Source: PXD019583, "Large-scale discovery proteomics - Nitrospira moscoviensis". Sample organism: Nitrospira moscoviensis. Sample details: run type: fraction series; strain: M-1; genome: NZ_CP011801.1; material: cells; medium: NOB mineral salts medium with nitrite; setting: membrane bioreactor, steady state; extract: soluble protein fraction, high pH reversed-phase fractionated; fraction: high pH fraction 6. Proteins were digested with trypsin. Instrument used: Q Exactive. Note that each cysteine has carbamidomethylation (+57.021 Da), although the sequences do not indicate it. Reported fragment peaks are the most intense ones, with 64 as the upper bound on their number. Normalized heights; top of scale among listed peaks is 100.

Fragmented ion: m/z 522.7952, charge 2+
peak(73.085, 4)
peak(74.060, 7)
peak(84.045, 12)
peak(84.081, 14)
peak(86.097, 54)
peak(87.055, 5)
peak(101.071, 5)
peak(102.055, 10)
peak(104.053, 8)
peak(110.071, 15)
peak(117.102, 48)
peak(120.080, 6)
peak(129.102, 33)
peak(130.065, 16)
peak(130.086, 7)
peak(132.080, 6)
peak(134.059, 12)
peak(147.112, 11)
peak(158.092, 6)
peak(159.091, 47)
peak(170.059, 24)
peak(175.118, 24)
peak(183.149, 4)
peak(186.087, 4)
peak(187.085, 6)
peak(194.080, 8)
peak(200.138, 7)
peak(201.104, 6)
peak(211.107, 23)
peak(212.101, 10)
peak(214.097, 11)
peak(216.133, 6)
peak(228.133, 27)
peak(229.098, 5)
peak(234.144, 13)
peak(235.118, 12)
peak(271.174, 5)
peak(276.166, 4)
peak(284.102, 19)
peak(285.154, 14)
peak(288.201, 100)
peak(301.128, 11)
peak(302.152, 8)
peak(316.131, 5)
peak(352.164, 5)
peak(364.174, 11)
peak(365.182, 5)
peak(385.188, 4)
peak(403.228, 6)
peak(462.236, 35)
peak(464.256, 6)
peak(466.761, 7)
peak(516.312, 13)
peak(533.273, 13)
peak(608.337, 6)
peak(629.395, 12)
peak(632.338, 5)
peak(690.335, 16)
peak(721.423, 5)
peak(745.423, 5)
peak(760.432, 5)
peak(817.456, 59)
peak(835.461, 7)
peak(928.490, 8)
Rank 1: VQGMILDLR
Conf.: high, 99%
Precursor mass error: -3.7 ppm
Cleavages seen: 7 of 8
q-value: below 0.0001
Neutral mass: 1043.576 Da
Explained peaks: 288.201: y(2)+, 817.456: y(7)+, 86.097: imm(L/I), 228.133: b(2)+, 175.118: y(1)+, 211.107: b(2)-NH3+, 285.154: b(3)+, 516.312: y(4)+, 629.395: y(5)+, 84.045: imm(Q-NH3), 302.152: internal GMI, 928.490: y(8)-NH3+, 104.053: imm(M), 200.138: a(2)+, 403.228: y(3)+, 158.092: y(1)-NH3+, 464.256: y(8)-H2O++, 760.432: y(6)+, 101.071: imm(Q), 271.174: y(2)-NH3+, 186.087: internal QG